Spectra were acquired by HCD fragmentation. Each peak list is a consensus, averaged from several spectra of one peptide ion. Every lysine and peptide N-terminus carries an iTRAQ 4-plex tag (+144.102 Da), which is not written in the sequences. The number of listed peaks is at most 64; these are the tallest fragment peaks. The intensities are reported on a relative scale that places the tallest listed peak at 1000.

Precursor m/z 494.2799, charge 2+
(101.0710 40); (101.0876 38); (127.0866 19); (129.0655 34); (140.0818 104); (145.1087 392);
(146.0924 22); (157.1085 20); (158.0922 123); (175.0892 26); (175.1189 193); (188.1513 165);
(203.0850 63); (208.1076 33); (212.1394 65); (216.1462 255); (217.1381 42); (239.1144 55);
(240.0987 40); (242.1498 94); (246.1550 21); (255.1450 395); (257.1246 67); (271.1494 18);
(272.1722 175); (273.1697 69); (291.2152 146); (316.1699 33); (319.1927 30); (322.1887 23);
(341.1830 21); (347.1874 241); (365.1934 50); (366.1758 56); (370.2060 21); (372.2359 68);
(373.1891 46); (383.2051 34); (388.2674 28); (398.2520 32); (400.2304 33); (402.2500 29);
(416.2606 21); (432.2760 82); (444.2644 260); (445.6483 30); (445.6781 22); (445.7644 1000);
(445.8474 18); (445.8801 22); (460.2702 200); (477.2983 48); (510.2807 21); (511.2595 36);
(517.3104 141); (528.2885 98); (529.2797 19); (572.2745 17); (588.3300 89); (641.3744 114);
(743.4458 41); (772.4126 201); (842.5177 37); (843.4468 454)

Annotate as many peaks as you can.
- 101.0710: immonium Q
- 145.1087: cleaved tag
- 157.1085: y1-H2O
- 158.0922: y1-NH3
- 175.1189: y1
- 188.1513: a1
- 216.1462: b1
- 255.1450: y2-NH3
- 272.1722: y2
- 319.1927: a2
- 347.1874: b2
- 370.2060: int. IQQ
- 373.1891: int. MIQ
- 383.2051: y3-NH3
- 400.2304: y3
- 432.2760: a3
- 460.2702: b3
- 510.2807: y4-H2O
- 511.2595: y4-NH3
- 528.2885: y4
- 588.3300: b4
- 641.3744: y5
- 772.4126: y6

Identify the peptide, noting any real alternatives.
AMIQQPR, probability 99%

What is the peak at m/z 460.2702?
m/z: 460.2702 | Ion: b3 | Description: the first 3 residues (AMI), charge 1+

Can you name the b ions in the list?
b1, b2, b3 and b4.